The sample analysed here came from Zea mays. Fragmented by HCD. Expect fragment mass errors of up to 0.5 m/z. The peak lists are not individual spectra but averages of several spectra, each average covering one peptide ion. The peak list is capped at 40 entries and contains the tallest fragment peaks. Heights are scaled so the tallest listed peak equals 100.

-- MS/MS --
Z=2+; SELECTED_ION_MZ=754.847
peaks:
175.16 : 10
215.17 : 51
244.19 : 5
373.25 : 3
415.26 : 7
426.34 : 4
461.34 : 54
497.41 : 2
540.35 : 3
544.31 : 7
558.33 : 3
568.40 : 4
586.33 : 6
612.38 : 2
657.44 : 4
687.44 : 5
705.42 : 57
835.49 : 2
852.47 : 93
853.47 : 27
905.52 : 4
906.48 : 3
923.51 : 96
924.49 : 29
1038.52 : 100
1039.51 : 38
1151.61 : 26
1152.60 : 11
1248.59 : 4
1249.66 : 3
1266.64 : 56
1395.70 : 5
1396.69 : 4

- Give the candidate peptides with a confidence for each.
  LEDLDAFEDAQSR - very high

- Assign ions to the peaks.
  y(1) at 175.16 | a(2) at 215.17 | y(2)-H2O at 244.19 | y(3)-NH3 at 373.25 | y(4) at 461.34 | b(5)-H2O at 568.40 | b(5) at 586.33 | b(6) at 657.44 | y(6)-H2O at 687.44 | y(6) at 705.42 | y(7)-NH3 at 835.49 | y(7) at 852.47 | y(7) isotope at 853.47 | y(8) at 923.51 | y(8) isotope at 924.49 | y(9) at 1038.52 | y(9) isotope at 1039.51 | y(10) at 1151.61 | y(10) isotope at 1152.60 | y(11)-H2O at 1248.59 | y(11) at 1266.64 | y(12) at 1395.70 | y(12) isotope at 1396.69

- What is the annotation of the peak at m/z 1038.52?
  You are looking at y(9) at m/z 1038.52, which corresponds to the last 9 residues (DAFEDAQSR), charge 1+.

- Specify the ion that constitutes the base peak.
  The signal at m/z 1038.52 is annotated y(9): the last 9 residues (DAFEDAQSR), charge 1+.

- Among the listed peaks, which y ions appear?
  y1, y4, y6, y7, y8, y9, y10, y11 and y12.